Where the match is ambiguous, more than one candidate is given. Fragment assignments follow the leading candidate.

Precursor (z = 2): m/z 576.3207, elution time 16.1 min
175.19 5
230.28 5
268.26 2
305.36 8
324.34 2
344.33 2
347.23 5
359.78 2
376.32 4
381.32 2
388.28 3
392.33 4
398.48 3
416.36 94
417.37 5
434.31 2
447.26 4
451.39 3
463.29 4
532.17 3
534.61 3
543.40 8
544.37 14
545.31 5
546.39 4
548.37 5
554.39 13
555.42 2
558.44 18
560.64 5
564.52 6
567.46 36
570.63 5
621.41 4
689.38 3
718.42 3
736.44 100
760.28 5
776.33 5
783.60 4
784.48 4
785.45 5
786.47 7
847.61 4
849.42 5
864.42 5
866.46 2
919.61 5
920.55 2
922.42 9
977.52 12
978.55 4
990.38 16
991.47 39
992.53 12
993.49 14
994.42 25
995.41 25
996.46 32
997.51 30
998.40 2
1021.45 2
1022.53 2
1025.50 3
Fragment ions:
  175.19 y1
  376.32 b1
  416.36 y3
  417.37 y3 iso1
  447.26 b2
  567.46 precursor-H2O(2+)
  621.41 b4
  718.42 b5-H2O
  736.44 b5
  776.33 y7
  847.61 b6-NH3
  864.42 b6
  977.52 b7
  978.55 b7 iso1
Candidate: [+304.2071]-AASSDQLR [95%]
Molecular formula: C41[13C]7H83N13[15N]2O17
Calculated mass: 1150.6267 Da
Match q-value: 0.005
Source protein: Tight junction protein 2 (TJP2, Q9UDY2)
Location: 976-983
Organism: Homo sapiens
Order taken from the database: none

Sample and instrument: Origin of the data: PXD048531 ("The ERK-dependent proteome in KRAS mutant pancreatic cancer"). Taxonomy: Homo sapiens. Sample conditions: material: cultured cells; health: pancreatic ductal adenocarcinoma (KRAS mutant); extract: total peptides (global proteome); multiplexed conditions: SCH772984 1 uM vs vehicle (DMSO), 1 h and 24 h; fraction: 8. Peptides were generated by digestion with trypsin. The peptide ions were fragmented by CID; the mass spectrometer was Orbitrap Fusion Lumos. Fragment tolerance: 0.5 m/z.